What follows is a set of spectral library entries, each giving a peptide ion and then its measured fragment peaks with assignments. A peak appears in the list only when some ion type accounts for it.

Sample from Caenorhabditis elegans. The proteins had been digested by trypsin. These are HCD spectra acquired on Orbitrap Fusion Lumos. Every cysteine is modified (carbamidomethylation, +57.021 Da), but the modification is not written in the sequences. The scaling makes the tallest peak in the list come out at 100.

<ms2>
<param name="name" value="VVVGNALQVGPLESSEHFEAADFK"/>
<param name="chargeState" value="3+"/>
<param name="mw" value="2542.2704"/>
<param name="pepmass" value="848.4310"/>
<mzs>129.103 171.150 199.145 242.150 243.110 271.141 294.183 342.180 356.195 409.211 523.294 551.286 803.871 827.399 832.387 881.921 882.424 937.445 964.450 1180.522 1267.563 1396.606 1606.726 1663.766</mzs>
<intensities>21 87 100 19 35 31 84 36 21 26 21 20 34 46 90 36 48 37 37 32 68 36 26 71</intensities>
<ion>"y(1)-H2O" "a(2)" "b(2)" "internal-LQ" "internal-GNA" "internal-VGN" "y(2)" "internal-VGNA" "internal-GNAL" "y(3)" "b(6)-NH3" "y(5)" "y(14) 2+" "y(7)" "y(15) 2+" "y(16) 2+" "y(16) 2+ isotope" "y(17)-NH3 2+" "y(8)" "y(10)" "y(11)" "y(12)" "y(14)" "y(15)"</ion>
</ms2>
Posterior probability: 0.99